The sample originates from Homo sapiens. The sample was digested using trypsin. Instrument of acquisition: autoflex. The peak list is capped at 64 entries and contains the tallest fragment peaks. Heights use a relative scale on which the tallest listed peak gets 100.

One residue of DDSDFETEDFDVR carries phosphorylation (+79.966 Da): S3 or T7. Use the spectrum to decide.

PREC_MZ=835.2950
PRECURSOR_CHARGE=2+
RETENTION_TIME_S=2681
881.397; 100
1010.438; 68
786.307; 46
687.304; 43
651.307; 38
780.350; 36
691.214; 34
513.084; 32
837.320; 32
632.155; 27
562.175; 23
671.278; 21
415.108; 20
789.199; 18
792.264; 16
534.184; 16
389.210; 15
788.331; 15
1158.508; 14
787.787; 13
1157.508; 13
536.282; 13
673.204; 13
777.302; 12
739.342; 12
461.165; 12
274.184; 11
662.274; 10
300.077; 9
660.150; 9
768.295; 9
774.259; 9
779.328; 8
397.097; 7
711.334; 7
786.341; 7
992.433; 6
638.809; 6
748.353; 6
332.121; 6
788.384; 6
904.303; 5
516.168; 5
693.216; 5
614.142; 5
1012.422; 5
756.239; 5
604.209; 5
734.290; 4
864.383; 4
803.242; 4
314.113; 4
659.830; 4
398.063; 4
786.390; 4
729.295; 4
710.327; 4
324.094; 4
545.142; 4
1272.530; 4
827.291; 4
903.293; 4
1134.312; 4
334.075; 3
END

With the modification at S3, the peptide reads DDS[Phospho]DFETEDFDVR. The ion evidence from b4 at 513.084, y7 at 881.397 and y8 at 1010.438 matches a modified S3 and not a modification on T7.

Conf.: near certain
Fragment matches:
y7 881.397
y8 1010.438
precursor-H3PO4++ 786.307
y5 651.307
y6 780.350
b6-H3PO4 691.214
b4 513.084
a5 632.155
b5-H3PO4 562.175
y11-H3PO4++ 671.278
b4-H3PO4 415.108
b6 789.199
b7-H3PO4 792.264
y3 389.210
y9 M+1 1158.508
y9 1157.508
y4 536.282
y2 274.184
b3-H3PO4 300.077
b5 660.150
y8-H2O 992.433
b3 398.063
y10 1272.530
b9 1134.312